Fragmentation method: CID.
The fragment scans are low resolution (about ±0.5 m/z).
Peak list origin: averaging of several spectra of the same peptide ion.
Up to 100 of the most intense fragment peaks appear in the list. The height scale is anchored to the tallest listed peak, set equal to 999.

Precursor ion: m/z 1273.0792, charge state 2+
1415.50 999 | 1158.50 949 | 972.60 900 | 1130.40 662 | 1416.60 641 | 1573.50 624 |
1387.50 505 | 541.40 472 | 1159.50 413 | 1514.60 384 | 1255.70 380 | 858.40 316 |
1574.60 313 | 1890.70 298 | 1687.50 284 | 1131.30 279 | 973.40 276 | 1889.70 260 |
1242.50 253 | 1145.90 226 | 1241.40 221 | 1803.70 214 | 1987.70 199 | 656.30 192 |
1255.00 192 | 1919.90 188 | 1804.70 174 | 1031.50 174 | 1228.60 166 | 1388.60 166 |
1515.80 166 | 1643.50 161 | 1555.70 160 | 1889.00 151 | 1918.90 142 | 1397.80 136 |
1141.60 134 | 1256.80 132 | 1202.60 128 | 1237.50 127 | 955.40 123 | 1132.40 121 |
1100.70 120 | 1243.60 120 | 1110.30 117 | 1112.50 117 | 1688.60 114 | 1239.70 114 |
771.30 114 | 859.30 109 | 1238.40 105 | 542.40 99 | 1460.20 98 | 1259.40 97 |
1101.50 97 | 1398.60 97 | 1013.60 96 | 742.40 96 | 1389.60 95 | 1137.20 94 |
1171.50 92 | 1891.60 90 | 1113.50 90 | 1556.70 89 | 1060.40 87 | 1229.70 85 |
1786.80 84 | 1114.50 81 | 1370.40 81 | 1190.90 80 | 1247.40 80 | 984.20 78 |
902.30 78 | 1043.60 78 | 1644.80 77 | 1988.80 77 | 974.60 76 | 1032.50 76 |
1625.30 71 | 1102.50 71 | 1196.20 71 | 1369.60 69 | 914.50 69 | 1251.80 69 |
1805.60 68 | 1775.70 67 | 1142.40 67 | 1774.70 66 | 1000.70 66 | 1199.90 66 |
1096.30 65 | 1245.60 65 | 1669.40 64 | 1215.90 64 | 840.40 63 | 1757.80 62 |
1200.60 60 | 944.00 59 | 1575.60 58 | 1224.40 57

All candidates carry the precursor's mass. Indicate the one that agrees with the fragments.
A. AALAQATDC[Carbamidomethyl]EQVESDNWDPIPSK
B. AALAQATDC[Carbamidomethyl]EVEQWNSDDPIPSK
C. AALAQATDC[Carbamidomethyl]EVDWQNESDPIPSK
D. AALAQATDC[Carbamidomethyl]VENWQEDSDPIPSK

The answer is B.

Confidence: 0.99
Ion assignments: 541.40: y5, 656.30: y6, 771.30: y7, 858.40: y8, 1158.50: y10, 1415.50: y12, 1514.60: y13, 1803.70: y15, 1237.50: y22^2, 742.40: b8, 902.30: b9, 1031.50: b10, 1130.40: b11, 1259.40: b12, 1387.50: b13, 1573.50: b14, 1687.50: b15, 1774.70: b16, 1889.70: b17, 840.40: y8-H2O, 955.40: y9-NH3, 1112.50: b11-H2O, 1241.40: b12-H2O, 1242.50: b12-NH3, 1369.60: b13-H2O, 1370.40: b13-NH3, 1757.80: b16-NH3, 1987.70: b18-NH3, 542.40: y5 13C, 859.30: y8 13C, 1032.50: b10 13C, 1113.50: b11-H2O 13C, 1131.30: b11 13C, 1159.50: y10 13C, 1243.60: b12-NH3 13C, 1388.60: b13 13C, 1416.60: y12 13C, 1574.60: b14 13C, 1688.60: b15 13C, 1775.70: b16 13C, 1804.70: y15 13C, 1890.70: b17 13C, 1988.80: b18-NH3 13C